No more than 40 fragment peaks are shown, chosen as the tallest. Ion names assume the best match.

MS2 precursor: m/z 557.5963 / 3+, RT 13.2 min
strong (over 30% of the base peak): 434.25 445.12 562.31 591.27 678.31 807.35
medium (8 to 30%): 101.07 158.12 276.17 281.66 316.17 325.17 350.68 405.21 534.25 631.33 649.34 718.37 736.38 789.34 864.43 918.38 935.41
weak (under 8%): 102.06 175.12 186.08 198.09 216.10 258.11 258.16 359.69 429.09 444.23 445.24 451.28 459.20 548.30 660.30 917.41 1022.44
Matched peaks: 101.07 imm(Q), 102.06 imm(E), 175.12 y1, 198.09 QS-H2O internal, 216.10 QS internal, 258.11 QE internal, 258.16 y2-H2O, 276.17 y2, 405.21 y3, 434.25 b1, 459.20 y8-H2O(2+), 534.25 y4, 562.31 b2, 591.27 y5, 631.33 b3-H2O, 649.34 b3, 660.30 y6-H2O, 678.31 y6, 718.37 b4-H2O, 736.38 b4, 789.34 y7-H2O, 807.35 y7, 864.43 b5, 917.41 y8-H2O, 918.38 y8-NH3, 935.41 y8, 1022.44 y9
Candidates, best first: {"[iTRAQ8plex]-EQSSQESGEETR": 0.99}
Elemental formula: C58[13C]7H107N20[15N]O30 | Calculated mass: 1669.7698 Da | Matched intensity: 70% | Backbone bonds with an ion: 11 of 11 | Protein: Secretogranin-1 (Chgb, O35314) | Residues: 230-241 | Measured neutral mass: 1669.767 Da

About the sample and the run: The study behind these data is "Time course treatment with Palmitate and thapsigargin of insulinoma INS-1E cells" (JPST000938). Taxonomy: Rattus rattus. The sample: material: INS-1E insulinoma cells; strain: INS-1E. For digestion, trypsin was used. The instrument was LTQ Orbitrap Velos, and the fragmentation method was HCD.